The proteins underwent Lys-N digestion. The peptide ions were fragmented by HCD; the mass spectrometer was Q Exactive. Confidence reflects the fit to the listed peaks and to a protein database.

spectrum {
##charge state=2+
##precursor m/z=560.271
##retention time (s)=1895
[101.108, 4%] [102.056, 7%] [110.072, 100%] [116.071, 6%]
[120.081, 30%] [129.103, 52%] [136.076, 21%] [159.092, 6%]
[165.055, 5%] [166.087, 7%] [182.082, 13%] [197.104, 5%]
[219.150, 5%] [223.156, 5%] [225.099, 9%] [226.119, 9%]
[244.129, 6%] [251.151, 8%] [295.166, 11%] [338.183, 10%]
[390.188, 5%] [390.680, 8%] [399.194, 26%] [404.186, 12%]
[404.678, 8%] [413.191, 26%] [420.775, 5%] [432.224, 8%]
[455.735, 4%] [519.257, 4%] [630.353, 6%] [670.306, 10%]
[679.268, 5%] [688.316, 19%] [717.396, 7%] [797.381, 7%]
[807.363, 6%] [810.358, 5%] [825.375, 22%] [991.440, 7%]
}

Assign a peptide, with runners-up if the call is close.
KDDELSHLY
Confidence: 0.99
Other contenders: none in contention

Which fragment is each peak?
{"101.11": "a1", "102.06": "E immonium", "110.07": "H immonium", "136.08": "Y immonium", "182.08": "y1", "197.10": "internal SH-CO", "223.16": "internal HL-CO", "225.10": "internal SH", "226.12": "b2-H2O", "244.13": "b2", "251.15": "internal HL", "295.17": "y2", "338.18": "internal LSH", "404.19": "b7-H2O²⁺", "404.68": "b7-NH3²⁺", "413.19": "b7²⁺", "432.22": "y3", "519.26": "y4", "670.31": "b6-H2O", "688.32": "b6", "797.38": "a7", "807.36": "b7-H2O", "825.38": "b7", "991.44": "y8"}

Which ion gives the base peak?
m/z 110.072 is labelled H immonium, which refers to the immonium ion of histidine.